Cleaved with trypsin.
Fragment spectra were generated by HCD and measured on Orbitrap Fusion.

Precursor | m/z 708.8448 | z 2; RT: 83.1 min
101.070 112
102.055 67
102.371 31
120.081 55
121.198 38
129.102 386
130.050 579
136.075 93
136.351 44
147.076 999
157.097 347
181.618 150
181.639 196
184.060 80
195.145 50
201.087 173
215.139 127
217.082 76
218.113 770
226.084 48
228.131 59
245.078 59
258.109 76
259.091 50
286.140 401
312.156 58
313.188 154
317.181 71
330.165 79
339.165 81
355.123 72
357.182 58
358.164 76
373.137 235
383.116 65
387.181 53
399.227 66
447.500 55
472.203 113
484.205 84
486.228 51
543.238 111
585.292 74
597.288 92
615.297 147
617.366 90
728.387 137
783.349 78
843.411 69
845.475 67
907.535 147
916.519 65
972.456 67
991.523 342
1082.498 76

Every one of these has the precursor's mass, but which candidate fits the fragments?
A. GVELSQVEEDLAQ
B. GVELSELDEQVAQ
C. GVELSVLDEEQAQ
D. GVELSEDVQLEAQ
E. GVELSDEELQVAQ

Selected: B, GVELSELDEQVAQ. b and y ions matched to peaks: 5 for A, 10 for B, 5 for C, 6 for D and 7 for E.

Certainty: confident, 99%
Ions assigned:
101.070: Imm-Q
102.055: Imm-E
129.102: a2
130.050: y1-17
147.076: y1
157.097: b2
201.087: y2-17
217.082: int. SE
218.113: y2
245.078: int. DE
258.109: int. EQ
286.140: b3
312.156: int. ELS-18
317.181: y3
330.165: int. ELS
355.123: int. DEQ-18
373.137: int. DEQ
399.227: b4
472.203: int. DEQV
597.288: b6-18
615.297: b6
728.387: b7
843.411: b8
972.456: b9
1082.498: b10-18